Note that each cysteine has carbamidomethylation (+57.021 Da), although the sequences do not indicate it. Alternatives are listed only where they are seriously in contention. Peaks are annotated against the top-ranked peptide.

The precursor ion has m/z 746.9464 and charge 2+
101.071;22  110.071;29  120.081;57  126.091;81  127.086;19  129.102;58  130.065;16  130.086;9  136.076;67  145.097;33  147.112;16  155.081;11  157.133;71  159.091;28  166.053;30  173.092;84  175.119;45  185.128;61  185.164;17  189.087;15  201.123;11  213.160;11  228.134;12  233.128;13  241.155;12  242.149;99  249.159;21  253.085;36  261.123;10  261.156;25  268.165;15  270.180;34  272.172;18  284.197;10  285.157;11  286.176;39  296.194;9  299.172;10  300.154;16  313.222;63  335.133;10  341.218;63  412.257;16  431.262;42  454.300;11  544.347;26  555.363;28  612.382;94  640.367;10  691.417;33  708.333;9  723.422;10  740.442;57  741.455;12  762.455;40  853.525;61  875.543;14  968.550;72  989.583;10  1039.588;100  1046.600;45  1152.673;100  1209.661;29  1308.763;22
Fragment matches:
- y1 +R, 175.119
- y4 +PK[+42.0106]I, 555.363
- y5 +G, 612.382
- y6 +Q, 740.442
- y7 +L, 853.525
- y8 +D, 968.550
- y9 +A, 1039.588
- y10 +L, 1152.673
- y12 +GV, 1308.763
- b2 +AI, 185.128
- b3 +G, 242.149
- b4 +V, 341.218
- b5 +L, 454.300
- b7 +AD, 640.367
- a2, 157.133
- a4, 313.222
- int GP-28, 127.086
- int GP, 155.081
- int VL-28, 185.164
- int VL, 213.160
- int PK[+42.0106], 268.165
- int IGV, 270.180
- int K[+42.0106]I, 284.197
- int LQG, 299.172
- int LAD, 300.154
- imm. Q, 101.071
- imm. K(ac)-17, 126.091
Top hit: AIGVLADLQGPK[+42.0106]IR
Probability: 0.99
Modified residues: acetylation on K12 | Formula: C67H117N19O19 | Intensity explained: 56% | Cleavages seen: 10 of 13 | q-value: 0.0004 | Protein: Pyruvate kinase (pyk2, Q9L299) | Location: 60-73 | Species: Streptomyces coelicolor | Precursor neutral mass: 1491.878 Da | Residues the ladder does not order: A1-I2, P11-I13

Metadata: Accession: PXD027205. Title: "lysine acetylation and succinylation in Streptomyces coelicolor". Organism of origin: Streptomyces coelicolor. The sample: strain: M145; material: mycelium cells; medium: TSB with 50 mM glucose; time: log phase, 2 days. Peptides were produced with trypsin as the protease. For these measurements the instrument was Q Exactive HF-X and fragmentation was done by HCD.